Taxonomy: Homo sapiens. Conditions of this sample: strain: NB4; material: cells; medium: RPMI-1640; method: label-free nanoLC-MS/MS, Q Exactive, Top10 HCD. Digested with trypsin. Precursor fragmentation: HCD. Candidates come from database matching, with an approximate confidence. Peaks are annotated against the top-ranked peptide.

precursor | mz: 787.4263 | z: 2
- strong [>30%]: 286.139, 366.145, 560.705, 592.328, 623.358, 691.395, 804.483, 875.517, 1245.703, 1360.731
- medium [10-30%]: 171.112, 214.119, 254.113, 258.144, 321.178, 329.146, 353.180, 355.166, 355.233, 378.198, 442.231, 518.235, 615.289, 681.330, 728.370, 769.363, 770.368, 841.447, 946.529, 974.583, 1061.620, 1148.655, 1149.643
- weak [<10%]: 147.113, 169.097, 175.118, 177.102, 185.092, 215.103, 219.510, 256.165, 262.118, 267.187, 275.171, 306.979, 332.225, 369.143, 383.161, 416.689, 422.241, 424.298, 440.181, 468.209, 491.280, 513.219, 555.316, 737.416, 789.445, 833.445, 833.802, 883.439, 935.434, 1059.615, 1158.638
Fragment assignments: 1245.703 y13+, 875.517 y9+, 592.328 y6+, 623.358 y13++, 804.483 y8+, 691.395 y7+, 1360.731 y14+, 378.198 y4+, 214.119 b2+, 442.231 internal PSSVA, 258.144 internal SVA, 1148.655 y12+, 1061.620 y11+, 974.583 y10+, 329.146 b3+, 770.368 b8+, 171.112 internal VA, 321.178 y3+, 185.092 internal PS, 215.103 internal VD, 555.316 internal PSSVAL, 491.280 y5+, 147.113 y1+
Possible sequences:
- (+43.01)-AVDPSSVALVTLGSSK | 0.99
Molecular formula: C67H116N18O25 | Monoisotopic mass: 1572.8359 Da | Intensity explained: 55% | From protein: Nuclear pore membrane glycoprotein 210 (NUP210, Q8TEM1) | Location: 645-660 | Precursor neutral mass: 1572.838 Da | Order not fixed by the main ion series: A1-V2